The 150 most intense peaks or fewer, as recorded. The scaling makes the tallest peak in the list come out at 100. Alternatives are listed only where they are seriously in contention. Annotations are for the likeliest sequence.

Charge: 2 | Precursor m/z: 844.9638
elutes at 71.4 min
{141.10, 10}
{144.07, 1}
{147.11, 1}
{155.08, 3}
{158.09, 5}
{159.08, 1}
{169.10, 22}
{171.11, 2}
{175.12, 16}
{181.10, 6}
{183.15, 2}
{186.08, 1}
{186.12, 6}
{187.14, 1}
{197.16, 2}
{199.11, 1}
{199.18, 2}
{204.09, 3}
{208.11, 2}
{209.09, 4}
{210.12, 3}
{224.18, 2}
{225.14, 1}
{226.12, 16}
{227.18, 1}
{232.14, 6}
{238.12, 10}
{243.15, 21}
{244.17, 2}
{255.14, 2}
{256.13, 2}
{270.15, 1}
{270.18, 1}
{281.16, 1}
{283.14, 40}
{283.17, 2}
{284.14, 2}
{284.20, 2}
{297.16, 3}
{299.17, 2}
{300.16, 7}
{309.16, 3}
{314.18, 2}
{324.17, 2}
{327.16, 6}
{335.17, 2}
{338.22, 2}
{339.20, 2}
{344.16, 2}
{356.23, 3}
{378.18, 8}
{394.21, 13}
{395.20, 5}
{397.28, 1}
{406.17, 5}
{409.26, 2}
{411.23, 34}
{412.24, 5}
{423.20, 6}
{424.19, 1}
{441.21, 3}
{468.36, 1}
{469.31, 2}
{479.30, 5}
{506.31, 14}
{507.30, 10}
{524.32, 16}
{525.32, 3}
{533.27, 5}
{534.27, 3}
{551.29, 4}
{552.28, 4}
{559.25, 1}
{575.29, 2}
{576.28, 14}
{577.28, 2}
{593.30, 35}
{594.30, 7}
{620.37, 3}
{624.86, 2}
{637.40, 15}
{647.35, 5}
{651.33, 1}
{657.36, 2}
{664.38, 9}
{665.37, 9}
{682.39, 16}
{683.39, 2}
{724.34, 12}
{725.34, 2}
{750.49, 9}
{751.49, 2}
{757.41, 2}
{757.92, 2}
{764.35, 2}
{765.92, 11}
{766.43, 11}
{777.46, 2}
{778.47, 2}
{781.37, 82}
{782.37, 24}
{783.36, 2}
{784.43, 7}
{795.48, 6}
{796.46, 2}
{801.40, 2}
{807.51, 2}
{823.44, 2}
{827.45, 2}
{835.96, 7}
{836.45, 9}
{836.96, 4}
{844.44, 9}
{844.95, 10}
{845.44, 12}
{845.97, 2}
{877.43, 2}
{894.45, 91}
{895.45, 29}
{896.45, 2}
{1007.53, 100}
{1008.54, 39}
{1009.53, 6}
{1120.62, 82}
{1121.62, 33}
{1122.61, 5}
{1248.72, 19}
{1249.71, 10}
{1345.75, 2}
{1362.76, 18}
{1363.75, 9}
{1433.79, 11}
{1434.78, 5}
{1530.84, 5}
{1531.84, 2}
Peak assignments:
m/z 175.12: y1+ +R
m/z 232.14: y2+ +G
m/z 395.20: y3+ +Y
m/z 593.30: y5+ +PT
m/z 724.34: y6+ +M
m/z 781.37: y7+ +G
m/z 894.45: y8+ +L
m/z 1007.53: y9+ +I
m/z 1120.62: y10+ +L
m/z 1248.72: y11+ +K
m/z 624.86: y11++
m/z 1362.76: y12+ +N
m/z 1433.79: y13+ +A
m/z 1530.84: y14+ +P
m/z 765.92: y14++
m/z 159.08: b2+ +GT
m/z 256.13: b3+ +P
m/z 327.16: b4+ +A
m/z 441.21: b5+ +N
m/z 682.39: b7+ +KL
m/z 795.48: b8+ +I
m/z 158.09: y1-NH3+
m/z 378.18: y3-NH3+
m/z 575.29: y5-H2O+
m/z 576.28: y5-NH3+
m/z 764.35: y7-NH3+
m/z 877.43: y8-NH3+
m/z 757.41: y14-NH3++
m/z 238.12: b3-H2O+
m/z 309.16: b4-H2O+
m/z 423.20: b5-H2O+
m/z 424.19: b5-NH3+
m/z 551.29: b6-H2O+
m/z 552.28: b6-NH3+
m/z 664.38: b7-H2O+
m/z 777.46: b8-H2O+
m/z 299.17: a4+
m/z 835.96: parent-H2O++
m/z 836.45: parent-NH3++
m/z 141.10: int(PA-CO)
m/z 169.10: int(PA)
m/z 171.11: int(LG)
m/z 181.10: int(TP-H2O)
m/z 199.11: int(TP)
m/z 199.18: int(LI-CO)
m/z 227.18: int(LI)
m/z 243.15: int(NK)
m/z 270.15: int(TPA)
m/z 283.14: int(PAN)
m/z 284.20: int(ILG)
m/z 314.18: int(ANK)
m/z 356.23: int(NKL)
m/z 397.28: int(LILG)
m/z 411.23: int(PANK)
m/z 469.31: int(NKLI)
m/z 524.32: int(PANKL)
m/z 637.40: int(PANKLI)
m/z 284.14: int(PAN) 13C
m/z 412.24: int(PANK) 13C
m/z 525.32: int(PANKL) 13C
m/z 594.30: y5+ 13C
m/z 683.39: b7+ 13C
m/z 725.34: y6+ 13C
m/z 757.92: y14-NH3++ 13C
m/z 778.47: b8-H2O+ 13C
m/z 782.37: y7+ 13C
m/z 836.96: parent-NH3++ 13C
m/z 895.45: y8+ 13C
m/z 896.45: y8+ 13C2
m/z 1008.54: y9+ 13C
m/z 1009.53: y9+ 13C2
m/z 1121.62: y10+ 13C
m/z 1249.71: y11+ 13C
m/z 1363.75: y12+ 13C
m/z 1531.84: y14+ 13C
Candidates:
* GTPANKLILGMPTYGR - firm, 99%
Formula: C75H125N21O21S; Monoisotopic mass: 1687.9080 Da; Explained intensity: 80%; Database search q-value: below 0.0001; Observed mass: 1687.913 Da; Order not fixed by the main ion series: G1-T2, P12-T13

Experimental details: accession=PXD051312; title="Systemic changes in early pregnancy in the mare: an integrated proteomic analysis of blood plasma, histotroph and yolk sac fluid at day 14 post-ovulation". The sample is from Equus caballus. Proteolysis was carried out with trypsin. MS2 fragmentation method: HCD.